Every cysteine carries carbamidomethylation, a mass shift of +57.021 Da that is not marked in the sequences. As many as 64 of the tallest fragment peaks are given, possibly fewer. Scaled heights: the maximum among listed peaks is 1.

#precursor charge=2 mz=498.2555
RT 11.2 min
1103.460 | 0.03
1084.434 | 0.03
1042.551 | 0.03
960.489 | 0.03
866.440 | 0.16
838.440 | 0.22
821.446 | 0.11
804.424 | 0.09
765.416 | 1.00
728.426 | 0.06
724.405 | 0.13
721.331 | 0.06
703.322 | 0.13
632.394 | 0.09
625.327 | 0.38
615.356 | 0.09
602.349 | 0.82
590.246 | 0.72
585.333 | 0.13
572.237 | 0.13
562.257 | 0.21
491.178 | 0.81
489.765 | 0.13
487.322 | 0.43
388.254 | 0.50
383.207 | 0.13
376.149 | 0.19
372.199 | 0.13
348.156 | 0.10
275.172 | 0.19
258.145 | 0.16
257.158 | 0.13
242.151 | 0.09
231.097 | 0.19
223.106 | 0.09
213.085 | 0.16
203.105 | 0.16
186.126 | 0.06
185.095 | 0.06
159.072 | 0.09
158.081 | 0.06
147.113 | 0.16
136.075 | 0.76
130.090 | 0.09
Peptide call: ETYDVIQK (prob. 99%)
Modified residues: none
Chemical formula: C44H70N10O16
Monoisotopic mass: 994.4971 Da
Precursor neutral mass: 994.496 Da
Order taken from the database: E1-T2
Marked peaks:
  147.11 y1
  275.17 y2
  388.25 y3
  487.32 y4
  602.35 y5
  765.42 y6
  383.21 y6 2+
  231.10 b2
  721.33 b6
  257.16 y2-H2O
  258.15 y2-NH3
  213.09 b2-H2O
  376.15 b3-H2O
  491.18 b4-H2O
  590.25 b5-H2O
  703.32 b6-H2O
  203.11 a2
  242.15 int IQ
  136.08 immonium Y

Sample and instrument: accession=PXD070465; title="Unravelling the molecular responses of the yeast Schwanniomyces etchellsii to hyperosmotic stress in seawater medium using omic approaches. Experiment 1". Recorded for this sample: organism: Schwanniomyces etchellsii; strain: CECT 11406; material: yeast cells. Digestion protease: trypsin. What were the spectra measured on? TripleTOF 6600+.